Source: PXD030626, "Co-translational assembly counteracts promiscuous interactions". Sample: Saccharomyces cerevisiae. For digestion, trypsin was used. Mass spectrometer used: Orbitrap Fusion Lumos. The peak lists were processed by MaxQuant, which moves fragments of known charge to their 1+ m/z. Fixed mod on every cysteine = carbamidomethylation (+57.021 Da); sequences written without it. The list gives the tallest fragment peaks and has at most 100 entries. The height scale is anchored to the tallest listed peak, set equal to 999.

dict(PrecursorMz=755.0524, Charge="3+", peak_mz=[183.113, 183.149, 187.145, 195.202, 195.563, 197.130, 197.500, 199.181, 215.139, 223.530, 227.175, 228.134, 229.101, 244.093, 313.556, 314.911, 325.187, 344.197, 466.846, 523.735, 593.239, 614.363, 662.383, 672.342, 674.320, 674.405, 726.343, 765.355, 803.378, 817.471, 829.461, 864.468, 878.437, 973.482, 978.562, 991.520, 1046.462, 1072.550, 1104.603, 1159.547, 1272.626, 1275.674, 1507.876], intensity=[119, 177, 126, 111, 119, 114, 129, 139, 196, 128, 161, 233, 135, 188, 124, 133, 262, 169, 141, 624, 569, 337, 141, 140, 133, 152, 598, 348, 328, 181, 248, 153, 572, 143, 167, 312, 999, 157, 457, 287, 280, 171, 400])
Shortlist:
* M[+15.9949]S[-18.0106]FTQPINEILILNDNFQK, very low, 20%
* M[+15.9949]SFT[-18.0106]QPINEILILNDNFQK, very low, 15%
Same sequence; the site is what is uncertain.
Fragment ions (best match):
m/z 325.187: PIN internal
m/z 593.239: b5
m/z 765.355: y6
m/z 803.378: b7
m/z 878.437: y7
m/z 991.520: y8
m/z 1046.462: b9
m/z 1104.603: y9
m/z 1159.547: b10
m/z 1272.626: b11